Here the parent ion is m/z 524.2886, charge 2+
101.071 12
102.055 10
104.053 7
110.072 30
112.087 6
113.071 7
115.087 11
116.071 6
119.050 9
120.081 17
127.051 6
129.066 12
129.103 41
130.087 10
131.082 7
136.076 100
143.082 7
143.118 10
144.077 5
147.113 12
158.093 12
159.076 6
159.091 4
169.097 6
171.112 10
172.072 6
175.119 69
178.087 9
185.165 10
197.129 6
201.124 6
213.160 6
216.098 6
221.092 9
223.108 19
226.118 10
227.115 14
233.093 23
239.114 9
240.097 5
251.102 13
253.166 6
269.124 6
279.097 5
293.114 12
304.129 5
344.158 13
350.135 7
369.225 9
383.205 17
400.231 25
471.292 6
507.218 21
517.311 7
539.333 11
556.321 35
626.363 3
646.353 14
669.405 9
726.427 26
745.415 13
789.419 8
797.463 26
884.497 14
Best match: YSAGLGVPQR (confidence 90%)
Mods: none | Theoretical neutral mass: 1046.5509 Da | Protein: MAP kinase activator (NCU06593, Q7S9S2) | Residues: 455-464 | Species: Neurospora crassa | Measured neutral mass: 1046.563 Da
Fragment ions:
101.071,Imm-Q
112.087,Imm-R-NH3
129.066,internal AG
131.082,internal SA-CO
136.076,Imm-Y
143.118,internal GL-CO
158.093,y1-NH3
159.076,internal SA
171.112,internal GL
175.119,y1
197.129,internal VP
216.098,internal SAG
223.108,a2
226.118,internal PQ
233.093,b2-H2O
251.102,b2
304.129,b3-H2O
383.205,y3-NH3
400.231,y3
556.321,y5
669.405,y6
726.427,y7
797.463,y8
884.497,y9

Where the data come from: Sample organism: Neurospora crassa. Recorded for this sample: strain: FGSC 2489; genotype: wild type; medium: Vogel's salts, pre-grown on 2% sucrose; treatment: D-galacturonic acid + L-rhamnose; dose: 1 mM each; time: 2 minute. Enzymatic digestion was performed using trypsin. Instrument of acquisition: Q Exactive.